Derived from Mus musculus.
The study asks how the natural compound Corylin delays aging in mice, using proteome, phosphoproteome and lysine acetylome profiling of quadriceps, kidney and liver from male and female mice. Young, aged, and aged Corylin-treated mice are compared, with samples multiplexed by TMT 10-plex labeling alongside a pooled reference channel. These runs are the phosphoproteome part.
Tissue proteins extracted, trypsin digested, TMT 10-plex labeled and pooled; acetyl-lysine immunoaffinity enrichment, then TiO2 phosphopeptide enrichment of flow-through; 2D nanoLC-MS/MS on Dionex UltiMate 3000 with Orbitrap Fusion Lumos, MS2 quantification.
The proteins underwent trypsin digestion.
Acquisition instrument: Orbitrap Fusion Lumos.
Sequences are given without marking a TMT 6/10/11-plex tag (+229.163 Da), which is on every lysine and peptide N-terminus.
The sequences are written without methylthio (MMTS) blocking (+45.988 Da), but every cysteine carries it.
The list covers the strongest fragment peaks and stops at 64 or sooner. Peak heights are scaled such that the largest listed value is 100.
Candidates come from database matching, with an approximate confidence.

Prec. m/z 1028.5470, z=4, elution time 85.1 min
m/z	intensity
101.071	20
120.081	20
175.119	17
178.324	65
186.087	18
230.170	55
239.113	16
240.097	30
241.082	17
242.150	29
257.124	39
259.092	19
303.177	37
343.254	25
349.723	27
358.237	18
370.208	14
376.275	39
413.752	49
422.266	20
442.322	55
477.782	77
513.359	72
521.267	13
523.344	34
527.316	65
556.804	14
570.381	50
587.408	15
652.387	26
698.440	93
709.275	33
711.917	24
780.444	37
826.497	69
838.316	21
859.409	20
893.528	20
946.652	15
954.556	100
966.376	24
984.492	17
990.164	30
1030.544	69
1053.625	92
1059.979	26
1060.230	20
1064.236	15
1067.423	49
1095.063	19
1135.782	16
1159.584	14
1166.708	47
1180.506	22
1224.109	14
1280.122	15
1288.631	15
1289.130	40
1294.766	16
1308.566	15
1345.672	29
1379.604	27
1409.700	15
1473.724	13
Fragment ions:
y1 175.12
y2 303.18
y5 709.28
y6 838.32
y7 966.38
y8 1067.42
y9 1180.51
y10 1308.57
y11 1379.60
y15^2+ 1030.54
y16^2+ 1095.06
y17^2+ 1159.58
y18^2+ 1224.11
y19^2+ 1288.63
b1 343.25
b2 442.32
b3 513.36
b4 570.38
b5 698.44
b6 826.50
b7 954.56
b8 1053.63
b9 1166.71
b10 1294.77
y19-NH3^2+ 1280.12
int(GQ) 186.09
int(EE-H2O) 241.08
int(LQ) 242.15
int(QQ) 257.12
int(EE) 259.09
int(LQQ) 370.21
imm. Q 101.07
cleaved tag 230.17
y19^2+ isotope 1289.13
Suggested sequence: LVAGQQQVLQQLEEEEPKLLAQLTQECQEQR
Probability: 0.99
Share of listed intensity explained: 60%
Cleavages seen: 24 of 30
Protein: 1-phosphatidylinositol 4,5-bisphosphate phosphodiesterase beta-3 (Plcb3, P51432)
Position in protein: 1150-1180
Organism: Mus musculus
Residues the ladder does not order: Q11-L12, P17-L20, C27-E29